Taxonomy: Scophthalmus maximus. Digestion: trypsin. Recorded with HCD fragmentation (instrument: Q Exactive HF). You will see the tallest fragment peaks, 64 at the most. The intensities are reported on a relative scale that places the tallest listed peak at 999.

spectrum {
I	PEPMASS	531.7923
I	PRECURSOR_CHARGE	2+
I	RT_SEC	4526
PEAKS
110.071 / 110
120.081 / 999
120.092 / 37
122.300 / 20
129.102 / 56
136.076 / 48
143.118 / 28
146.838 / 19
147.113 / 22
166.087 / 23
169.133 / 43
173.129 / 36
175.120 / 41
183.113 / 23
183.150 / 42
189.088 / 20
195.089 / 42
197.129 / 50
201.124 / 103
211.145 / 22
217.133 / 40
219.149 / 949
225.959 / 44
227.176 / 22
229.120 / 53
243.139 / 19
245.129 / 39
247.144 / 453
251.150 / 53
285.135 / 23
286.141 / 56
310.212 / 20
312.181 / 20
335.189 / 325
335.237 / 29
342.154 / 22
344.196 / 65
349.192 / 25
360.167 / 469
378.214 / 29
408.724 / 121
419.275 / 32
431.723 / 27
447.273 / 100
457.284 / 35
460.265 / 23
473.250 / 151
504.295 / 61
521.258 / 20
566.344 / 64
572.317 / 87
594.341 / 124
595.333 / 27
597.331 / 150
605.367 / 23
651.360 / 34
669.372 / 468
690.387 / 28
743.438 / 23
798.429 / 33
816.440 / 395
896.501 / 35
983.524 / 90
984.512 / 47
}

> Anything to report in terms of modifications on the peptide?
None.

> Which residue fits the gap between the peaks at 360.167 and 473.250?
A gap of 113.083 fits leucine or isoleucine (L/I), residue mass 113.084.

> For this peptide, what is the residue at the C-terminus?
Phenylalanine, written F.

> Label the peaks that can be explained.
* 166.087 = y1 +F
* 360.167 = y3 +HG
* 473.250 = y4 +I
* 572.317 = y5 +V
* 669.372 = y6 +P
* 335.189 = y6++
* 816.440 = y7 +F
* 408.724 = y7++
* 247.144 = b2 +FV
* 342.154 = y3-H2O
* 219.149 = a2
* 169.133 = PV-CO internal
* 195.089 = HG internal
* 197.129 = PV internal
* 217.133 = FP-CO internal
* 245.129 = FP internal
* 251.150 = IH internal
* 310.212 = PVI internal
* 344.196 = VFP internal
* 447.273 = PVIH internal
* 457.284 = FPVI internal
* 504.295 = PVIHG internal
* 110.071 = imm. H
* 120.081 = imm. F

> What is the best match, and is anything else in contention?
FVFPVIHGF
Posterior probability: 0.99
Also possible: n/a

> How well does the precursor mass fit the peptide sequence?
The error is +0.2 ppm, given a calculated m/z of 531.7922.